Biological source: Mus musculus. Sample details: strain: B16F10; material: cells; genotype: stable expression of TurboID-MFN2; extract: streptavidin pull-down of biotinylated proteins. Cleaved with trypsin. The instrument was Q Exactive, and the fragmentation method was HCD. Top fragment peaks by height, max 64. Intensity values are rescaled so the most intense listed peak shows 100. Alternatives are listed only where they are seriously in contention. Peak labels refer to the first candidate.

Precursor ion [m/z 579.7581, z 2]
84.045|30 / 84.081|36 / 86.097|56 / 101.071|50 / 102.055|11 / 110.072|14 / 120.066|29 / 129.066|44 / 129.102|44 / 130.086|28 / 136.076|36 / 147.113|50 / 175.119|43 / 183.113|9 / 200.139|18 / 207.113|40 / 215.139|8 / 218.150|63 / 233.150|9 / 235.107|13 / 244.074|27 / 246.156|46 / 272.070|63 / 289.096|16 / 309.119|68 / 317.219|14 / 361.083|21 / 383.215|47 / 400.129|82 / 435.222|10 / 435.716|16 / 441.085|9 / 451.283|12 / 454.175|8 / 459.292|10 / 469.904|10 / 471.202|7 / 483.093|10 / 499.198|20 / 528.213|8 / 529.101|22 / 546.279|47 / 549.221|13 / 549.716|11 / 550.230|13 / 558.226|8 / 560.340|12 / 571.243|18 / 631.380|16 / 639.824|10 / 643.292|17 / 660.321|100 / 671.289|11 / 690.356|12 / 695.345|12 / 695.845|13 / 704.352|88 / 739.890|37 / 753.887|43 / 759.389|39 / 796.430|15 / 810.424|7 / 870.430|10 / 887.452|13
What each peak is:
84.045  a1
101.071  imm(Q)
110.072  imm(H)
136.076  imm(Y)
175.119  y1
244.074  a2
246.156  y2
272.070  b2
383.215  y3
400.129  b3
435.716  y7-NH3++
471.202  a4
499.198  b4
546.279  y4
571.243  p-NH3++
643.292  y5-NH3
660.321  y5
759.389  y6
887.452  y7
Candidate: [-17.0265]-QC[+57.0215]QVNYHAR [secure, 99%]
Modified residues: cyclisation to pyroglutamate on the N-terminus and carbamidomethylation on C2
Precursor error: -1.7 ppm
Intensity explained: 41%
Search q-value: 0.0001
Organism: Mus musculus
Observed mass: 1157.502 Da
Order taken from the database: Q1-C2